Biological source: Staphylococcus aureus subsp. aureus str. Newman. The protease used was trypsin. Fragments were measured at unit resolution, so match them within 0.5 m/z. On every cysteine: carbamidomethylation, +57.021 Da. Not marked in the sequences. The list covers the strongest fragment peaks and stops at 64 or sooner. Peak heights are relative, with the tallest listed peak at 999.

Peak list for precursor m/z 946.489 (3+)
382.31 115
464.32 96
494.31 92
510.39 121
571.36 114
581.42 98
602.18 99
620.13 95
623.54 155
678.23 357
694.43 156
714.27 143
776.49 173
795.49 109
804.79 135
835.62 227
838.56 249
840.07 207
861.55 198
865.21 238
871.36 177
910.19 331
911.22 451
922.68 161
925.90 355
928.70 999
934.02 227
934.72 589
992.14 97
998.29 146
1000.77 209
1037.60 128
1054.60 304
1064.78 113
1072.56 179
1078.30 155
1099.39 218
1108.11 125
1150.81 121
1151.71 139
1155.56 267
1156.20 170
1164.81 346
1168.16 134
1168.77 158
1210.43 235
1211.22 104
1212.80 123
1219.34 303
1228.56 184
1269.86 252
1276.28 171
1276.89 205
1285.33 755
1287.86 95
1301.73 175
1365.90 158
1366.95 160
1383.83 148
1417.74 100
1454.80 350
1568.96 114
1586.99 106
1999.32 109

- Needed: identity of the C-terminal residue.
  K = lysine.

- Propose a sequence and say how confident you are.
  {"SLTVPIK[+8.0142]NSYEDVNTNTDGSALQINK[+8.0142]": "99%"}

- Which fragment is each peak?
  1285.33 is b24++ | 678.23 is b12++ | 1454.80 is b13 | 1164.81 is b22++ | 1054.60 is y10 | 1219.34 is y22++ | 1155.56 is b22-H2O++ | 838.56 is y8 | 835.62 is b15++ | 934.02 is b17-H2O++ | 1000.77 is b18++ | 861.55 is b8 | 1228.56 is b23++ | 1072.56 is b20++ | 1276.28 is b24-H2O++ | 1366.95 is y25-H2O++ | 1168.77 is y11 | 694.43 is y6 | 623.54 is y5 | 1383.83 is y13 | 1151.71 is y11-NH3 | 1108.11 is b21++ | 510.39 is y4 | 382.31 is y3 | 1568.96 is b14

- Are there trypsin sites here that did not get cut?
  No site was missed.

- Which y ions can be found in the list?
  y3, y4, y5, y6, y8, y10, y11, y13 and y22.

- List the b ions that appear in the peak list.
  b8, b12, b13, b14, b15, b18, b20, b21, b22, b23 and b24.

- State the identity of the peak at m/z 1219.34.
  Peak m/z 1219.34 -> y22++: the last 22 residues (PIKNSYEDVNTNTDGSALQINK), charge 2+.